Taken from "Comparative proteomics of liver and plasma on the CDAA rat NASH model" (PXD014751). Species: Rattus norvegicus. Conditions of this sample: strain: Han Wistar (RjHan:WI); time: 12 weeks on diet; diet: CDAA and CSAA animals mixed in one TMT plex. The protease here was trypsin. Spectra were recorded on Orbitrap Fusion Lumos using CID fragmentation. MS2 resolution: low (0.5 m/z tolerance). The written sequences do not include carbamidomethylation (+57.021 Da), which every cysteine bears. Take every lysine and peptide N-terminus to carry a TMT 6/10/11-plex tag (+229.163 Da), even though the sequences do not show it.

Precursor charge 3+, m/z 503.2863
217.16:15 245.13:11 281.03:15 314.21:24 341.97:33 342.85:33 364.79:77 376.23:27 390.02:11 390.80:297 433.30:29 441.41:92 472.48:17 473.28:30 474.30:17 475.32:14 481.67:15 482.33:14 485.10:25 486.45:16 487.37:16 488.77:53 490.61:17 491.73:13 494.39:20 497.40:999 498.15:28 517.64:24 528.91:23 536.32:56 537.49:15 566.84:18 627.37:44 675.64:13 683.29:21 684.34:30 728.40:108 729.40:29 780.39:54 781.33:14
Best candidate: IFHTPFCK
Assignment confidence: 99%
Chemical formula: C66[13C]8H112N14[15N]2O15S
Explained intensity: 77%
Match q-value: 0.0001
Taxon: Rattus norvegicus
Residues whose order the peaks leave open: I1-H3
Peak annotations:
* 314.21 = b3^2
* 364.79 = b4^2
* 376.23 = y1
* 390.80 = y4^2
* 441.41 = y5^2
* 497.40 = precursor-H2O^3
* 536.32 = y2
* 537.49 = y2 iso1
* 627.37 = b3
* 683.29 = y3
* 728.40 = b4
* 729.40 = b4 iso1
* 780.39 = y4
* 781.33 = y4 iso1